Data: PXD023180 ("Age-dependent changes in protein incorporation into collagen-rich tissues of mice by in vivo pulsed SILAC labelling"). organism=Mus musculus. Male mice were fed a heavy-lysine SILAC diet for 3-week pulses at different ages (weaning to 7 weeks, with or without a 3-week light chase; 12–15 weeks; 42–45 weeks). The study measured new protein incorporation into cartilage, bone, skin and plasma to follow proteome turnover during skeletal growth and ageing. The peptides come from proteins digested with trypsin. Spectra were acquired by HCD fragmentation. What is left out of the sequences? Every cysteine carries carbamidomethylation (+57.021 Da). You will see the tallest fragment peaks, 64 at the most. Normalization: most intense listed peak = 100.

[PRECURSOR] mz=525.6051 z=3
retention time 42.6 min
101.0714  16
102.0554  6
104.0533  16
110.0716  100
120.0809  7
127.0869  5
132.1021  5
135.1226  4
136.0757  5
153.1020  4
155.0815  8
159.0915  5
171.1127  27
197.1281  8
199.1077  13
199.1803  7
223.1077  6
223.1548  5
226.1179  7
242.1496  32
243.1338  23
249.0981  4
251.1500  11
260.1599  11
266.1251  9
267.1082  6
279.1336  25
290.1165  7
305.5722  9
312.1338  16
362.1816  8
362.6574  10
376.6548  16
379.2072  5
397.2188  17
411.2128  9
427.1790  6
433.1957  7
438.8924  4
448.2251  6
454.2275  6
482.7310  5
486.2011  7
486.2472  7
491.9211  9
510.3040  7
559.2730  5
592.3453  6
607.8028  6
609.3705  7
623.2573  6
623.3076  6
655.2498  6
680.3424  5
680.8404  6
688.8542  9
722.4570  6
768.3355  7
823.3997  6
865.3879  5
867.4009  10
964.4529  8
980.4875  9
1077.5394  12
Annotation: 132.1021 (y1), 260.1599 (y2), 397.2188 (y3), 510.3040 (y4), 609.3705 (y5), 722.4570 (y6), 688.8542 (y12²⁺), 491.9211 (y13³⁺), 199.1077 (b2), 362.6574 (b7²⁺), 427.1790 (b8²⁺), 242.1496 (y2-H2O), 243.1338 (y2-NH3), 379.2072 (y3-H2O), 592.3453 (y5-NH3), 680.3424 (y12-NH3²⁺), 171.1127 (a2), 127.0869 (internal PG-CO), 155.0815 (internal PG), 223.1548 (internal LH-CO), 226.1179 (internal PGA), 249.0981 (internal EH-H2O), 251.1500 (internal LH), 266.1251 (internal HQ), 267.1082 (internal EH), 486.2011 (internal PGAME), 623.2573 (internal PGAMEH), 101.0714 (Q immonium), 102.0554 (E immonium), 104.0533 (M immonium), 110.0716 (H immonium), 680.8404 (y12-NH3²⁺ M+1)
First choice: TPGAMEHELVLHQL
Assignment confidence: 0.99
Other candidates: n/a
Chemical formula: C69H111N19O21S
Calculated monoisotopic mass: 1573.7923 Da
Mass error: +0.8 ppm
Matched intensity: 62%
Backbone bonds with an ion: 9 of 13
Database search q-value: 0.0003
Precursor neutral mass: 1573.793 Da